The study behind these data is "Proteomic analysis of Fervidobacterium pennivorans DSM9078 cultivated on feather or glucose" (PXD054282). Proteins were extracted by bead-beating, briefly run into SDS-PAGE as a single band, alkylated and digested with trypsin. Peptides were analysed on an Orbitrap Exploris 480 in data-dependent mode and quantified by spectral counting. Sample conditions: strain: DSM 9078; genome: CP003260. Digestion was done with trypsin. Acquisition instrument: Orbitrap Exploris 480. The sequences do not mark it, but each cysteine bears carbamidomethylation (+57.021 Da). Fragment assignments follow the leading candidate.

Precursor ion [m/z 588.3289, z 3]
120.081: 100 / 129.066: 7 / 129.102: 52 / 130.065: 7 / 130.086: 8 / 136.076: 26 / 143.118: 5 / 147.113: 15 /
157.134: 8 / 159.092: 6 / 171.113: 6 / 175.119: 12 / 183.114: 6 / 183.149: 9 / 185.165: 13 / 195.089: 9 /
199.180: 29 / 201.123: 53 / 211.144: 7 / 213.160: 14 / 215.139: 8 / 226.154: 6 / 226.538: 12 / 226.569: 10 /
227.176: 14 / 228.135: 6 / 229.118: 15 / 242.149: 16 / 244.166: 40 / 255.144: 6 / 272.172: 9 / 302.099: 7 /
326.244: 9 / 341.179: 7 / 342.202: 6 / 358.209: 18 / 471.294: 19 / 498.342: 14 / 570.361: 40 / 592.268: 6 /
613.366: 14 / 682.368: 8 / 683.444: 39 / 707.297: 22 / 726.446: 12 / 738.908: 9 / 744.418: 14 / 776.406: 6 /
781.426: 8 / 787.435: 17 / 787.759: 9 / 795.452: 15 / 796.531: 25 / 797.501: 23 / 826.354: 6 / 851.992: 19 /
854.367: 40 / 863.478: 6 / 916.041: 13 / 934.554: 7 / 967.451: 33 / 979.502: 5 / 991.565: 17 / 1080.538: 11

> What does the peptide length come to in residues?
15 residues in total.

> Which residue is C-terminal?
Residue: lysine (K).

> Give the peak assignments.
120.08 is F immonium, 129.10 is y1-H2O, 244.17 is y2, 570.36 is y5, 854.37 is b7, 683.44 is y6, 967.45 is b8, 199.18 is int. IL-CO, 136.08 is Y immonium, 796.53 is y7, 707.30 is b6, 471.29 is y4, 358.21 is y3, 147.11 is y1, 227.18 is int. IL, 213.16 is int. IV, 185.17 is int. IV-CO, 1080.54 is b9, 326.24 is int. LIV, 130.09 is y1-NH3, 341.18 is y3-NH3, 183.11 is b2-NH3, 592.27 is b5, 226.15 is y2-H2O, 228.14 is int. LN

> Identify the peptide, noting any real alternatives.
KANYDDFILIVLNPK (99%)

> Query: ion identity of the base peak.
m/z: 120.081 | Ion: F immonium | Description: the immonium ion of phenylalanine

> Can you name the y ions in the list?
y1, y2, y3, y4, y5, y6 and y7.

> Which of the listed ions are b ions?
b5, b6, b7, b8 and b9.